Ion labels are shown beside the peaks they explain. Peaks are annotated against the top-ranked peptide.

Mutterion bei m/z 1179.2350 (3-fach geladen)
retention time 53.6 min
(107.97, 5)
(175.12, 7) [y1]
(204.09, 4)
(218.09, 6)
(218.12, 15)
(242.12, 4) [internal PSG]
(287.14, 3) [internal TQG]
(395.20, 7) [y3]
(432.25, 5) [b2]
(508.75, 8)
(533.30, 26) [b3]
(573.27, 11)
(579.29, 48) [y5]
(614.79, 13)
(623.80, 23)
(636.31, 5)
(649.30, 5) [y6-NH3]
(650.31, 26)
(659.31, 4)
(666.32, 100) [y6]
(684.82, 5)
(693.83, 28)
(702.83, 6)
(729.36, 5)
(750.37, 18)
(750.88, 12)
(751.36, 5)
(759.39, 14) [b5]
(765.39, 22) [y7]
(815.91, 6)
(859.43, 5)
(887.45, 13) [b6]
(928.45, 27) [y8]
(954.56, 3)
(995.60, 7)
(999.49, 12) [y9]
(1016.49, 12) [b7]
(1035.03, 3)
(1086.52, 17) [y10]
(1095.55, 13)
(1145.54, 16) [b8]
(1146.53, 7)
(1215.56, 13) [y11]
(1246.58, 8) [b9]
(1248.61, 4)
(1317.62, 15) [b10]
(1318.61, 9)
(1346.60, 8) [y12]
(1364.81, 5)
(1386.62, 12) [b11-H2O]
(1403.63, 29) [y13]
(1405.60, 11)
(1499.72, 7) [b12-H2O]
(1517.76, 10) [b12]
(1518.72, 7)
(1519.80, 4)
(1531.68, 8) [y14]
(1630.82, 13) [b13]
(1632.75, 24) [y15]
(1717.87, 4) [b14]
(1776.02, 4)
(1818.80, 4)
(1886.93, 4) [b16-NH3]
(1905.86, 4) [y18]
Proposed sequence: (+229.16)-AMTPEQEETASLLSSVTQGMESAYVSPSGYR
Probability: 0.99
Chemical formula: C147[13C]4H240N37[15N]O55S2
Calculated monoisotopic mass: 3534.6697 Da
Explained intensity: 63%
Bond coverage: 24 of 30
Species: Rattus norvegicus
Order not shown by the fragments: A1-M2, P4-E5, S11-L12, S15-V16, P27-S28, G29-Y30
Probably co-isolated: (+229.16)-QIIQQNPSLLPALLQQIGR [z=2] - 954.56 -> b6, 995.60 -> y9, 1364.81 -> b10, 1776.02 -> y16

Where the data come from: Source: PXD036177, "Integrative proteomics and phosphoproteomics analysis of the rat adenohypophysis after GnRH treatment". Biological source: Rattus norvegicus. Recorded for this sample: material: adenohypophysis; multiplexed conditions: negative control and GnRH (gonadorelin) treated. Protease: trypsin. Precursors were fragmented using HCD; instrument: Q Exactive HF.